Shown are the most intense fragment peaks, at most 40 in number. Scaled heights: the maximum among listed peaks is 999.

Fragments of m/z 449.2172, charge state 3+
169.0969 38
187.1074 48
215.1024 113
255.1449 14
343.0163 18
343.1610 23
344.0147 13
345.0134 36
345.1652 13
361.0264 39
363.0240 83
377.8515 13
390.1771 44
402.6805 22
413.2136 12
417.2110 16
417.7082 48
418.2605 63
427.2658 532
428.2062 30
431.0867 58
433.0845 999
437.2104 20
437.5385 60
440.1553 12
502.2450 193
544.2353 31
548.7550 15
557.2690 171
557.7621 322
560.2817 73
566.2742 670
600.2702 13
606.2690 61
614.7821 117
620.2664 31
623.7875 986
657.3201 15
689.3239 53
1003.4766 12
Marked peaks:
- 413.2136: y3 +HEK
- 560.2817: y4 +F
- 689.3239: y5 +E
- 345.1652: y5^2
- 1003.4766: y8 +SNL
- 502.2450: y8^2
- 566.2742: y9^2 +Q
- 377.8515: y9^3
- 623.7875: y10^2 +D
- 215.1024: b2 +VD
- 343.1610: b3 +Q
- 544.2353: b5 +SN
- 657.3201: b6 +L
- 600.2702: b10^2
- 557.2690: y9-H2O^2
- 557.7621: y9-NH3^2
- 614.7821: y10-H2O^2
- 187.1074: a2
Candidate peptides:
  VDQSNLEFHEK - 0.99
Precursor mass error: -0.9 ppm; Matched intensity: 56%; Cleavages seen: 8 of 10; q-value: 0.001; From protein: Putative 4Fe-4S ferredoxin iron-sulfur binding domain protein (NVIE_023810, A0A060HU55); Location: 148-158; Neutral mass: 1344.630 Da; Order taken from the database: S4-N5, H9-E10

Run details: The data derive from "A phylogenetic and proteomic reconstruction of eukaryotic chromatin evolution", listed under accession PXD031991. Recorded for this sample: organism: Acanthamoeba castellanii; extract: acid-extracted histones. Digestion of the proteins employed trypsin. The mass spectrometer used was Orbitrap Fusion Lumos, with CID as the fragmentation method.